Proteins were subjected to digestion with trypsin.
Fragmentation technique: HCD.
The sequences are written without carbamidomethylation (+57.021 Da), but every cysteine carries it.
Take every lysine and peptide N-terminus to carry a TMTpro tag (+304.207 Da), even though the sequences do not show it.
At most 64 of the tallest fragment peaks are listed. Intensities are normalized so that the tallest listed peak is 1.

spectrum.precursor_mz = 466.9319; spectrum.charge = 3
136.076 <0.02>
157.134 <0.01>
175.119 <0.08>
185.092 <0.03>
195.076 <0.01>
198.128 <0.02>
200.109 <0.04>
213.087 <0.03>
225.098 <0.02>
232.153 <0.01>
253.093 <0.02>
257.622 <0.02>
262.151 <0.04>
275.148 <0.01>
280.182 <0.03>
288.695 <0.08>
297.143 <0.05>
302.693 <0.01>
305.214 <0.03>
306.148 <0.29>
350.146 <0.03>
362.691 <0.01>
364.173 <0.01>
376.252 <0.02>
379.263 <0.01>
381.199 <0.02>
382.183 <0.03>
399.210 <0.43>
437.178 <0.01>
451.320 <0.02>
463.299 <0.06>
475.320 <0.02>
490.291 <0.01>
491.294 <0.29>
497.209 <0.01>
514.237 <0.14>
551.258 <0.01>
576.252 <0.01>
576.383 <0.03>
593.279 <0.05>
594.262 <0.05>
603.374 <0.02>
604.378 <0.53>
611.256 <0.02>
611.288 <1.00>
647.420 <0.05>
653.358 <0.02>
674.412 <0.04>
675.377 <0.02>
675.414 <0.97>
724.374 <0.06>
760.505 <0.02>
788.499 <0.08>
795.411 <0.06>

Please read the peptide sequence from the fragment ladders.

In neutral form, the 3+ precursor at m/z 466.9319 has a mass of 1397.774 Da.

Reading from the C-terminal end, the y series starts at water plus a proton (19.018):
y1 175.119: +156.101 = R
y2 262.151: +87.032 = S
y3 399.210: +137.059 = H
y4 514.237: +115.027 = D
y5 611.288: +97.051 = P
y6 724.374: +113.086 = L/I
y7 795.411: +71.037 = A
Interval from the last y ion to the full peptide (MH+): 603.37 = maybe L/I + W, after taking off the terminal +304.21; order not shown

b ladder (N-terminus first), start = proton (1.007):
b1 491.294: +490.287 = W with the terminal +304.21
b2 604.378: +113.084 = L/I
b3 675.414: +71.036 = A
b4 788.499: +113.085 = L/I

Result: WLAIPDHSR, 1397.774 Da (calculated). The masses do not tell L from I, so that choice is not read from the ladders.

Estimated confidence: 99%
Assignments: 611.288 [y5], 675.414 [b3], 604.378 [b2], 399.210 [y3], 306.148 [y5^2+], 491.294 [b1], 514.237 [y4], 175.119 [y1], 788.499 [b4], 724.374 [y6], 463.299 [a1], 795.411 [y7], 647.420 [a3], 594.262 [y5-NH3], 593.279 [y5-H2O], 297.143 [y5-H2O^2+], 262.151 [y2], 200.109 [y3^2+], 305.214 [tag ion], 576.383 [a2], 185.092 [int(PD-CO)], 213.087 [int(PD)], 350.146 [int(PDH)], 382.183 [y3-NH3], 381.199 [y3-H2O], 225.098 [int(HS)], 760.505 [a4], 253.093 [int(DH)], 257.622 [y4^2+], 497.209 [y4-NH3], 362.691 [y6^2+], 437.178 [int(PDHS)]